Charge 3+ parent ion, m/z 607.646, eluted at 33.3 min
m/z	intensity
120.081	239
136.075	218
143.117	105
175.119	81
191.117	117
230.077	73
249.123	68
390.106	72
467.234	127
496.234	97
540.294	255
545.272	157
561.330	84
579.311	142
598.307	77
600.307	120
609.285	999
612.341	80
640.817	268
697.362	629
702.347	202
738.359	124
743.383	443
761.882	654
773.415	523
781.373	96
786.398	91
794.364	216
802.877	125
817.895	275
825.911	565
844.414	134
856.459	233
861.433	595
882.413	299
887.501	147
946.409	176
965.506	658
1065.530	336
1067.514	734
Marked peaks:
m/z 175.119: y1
m/z 540.294: y4
m/z 1067.514: y9
m/z 640.817: y11++
m/z 697.362: y12++
m/z 761.882: y13++
m/z 825.911: y14++
m/z 861.433: y15++
m/z 143.117: a2
m/z 120.081: imm. F
Assignment: VAQELGRPEVSDFFAR [0.99]
Mods: none | Elemental formula: C81H125N23O25 | Monoisotopic mass: 1819.9217 Da | Explained intensity: 39% | Bonds covered: 8 of 15 | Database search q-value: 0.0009 | Protein match: Aldehyde dehydrogenase domain-containing protein (PPAR00522_LOCUS6438, A0A7S0UW23) | Protein positions: 158-173 | Neutral mass: 1819.916 Da | Residues whose order the peaks leave open: G6-R7, P8-D12, F13-A15

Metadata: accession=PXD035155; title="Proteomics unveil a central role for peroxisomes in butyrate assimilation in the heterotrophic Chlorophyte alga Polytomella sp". This one is from Polytomella sp. SAG 198.80. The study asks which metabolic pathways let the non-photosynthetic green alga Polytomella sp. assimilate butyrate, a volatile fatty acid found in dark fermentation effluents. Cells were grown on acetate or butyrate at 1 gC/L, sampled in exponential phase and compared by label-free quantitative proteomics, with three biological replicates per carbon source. Experimental condition: strain: SAG 198.80; material: cells; medium: HBP medium with butyrate (1 gC/L); time: exponential growth phase. Digestion was done with trypsin. MS/MS acquired on Q Exactive HF.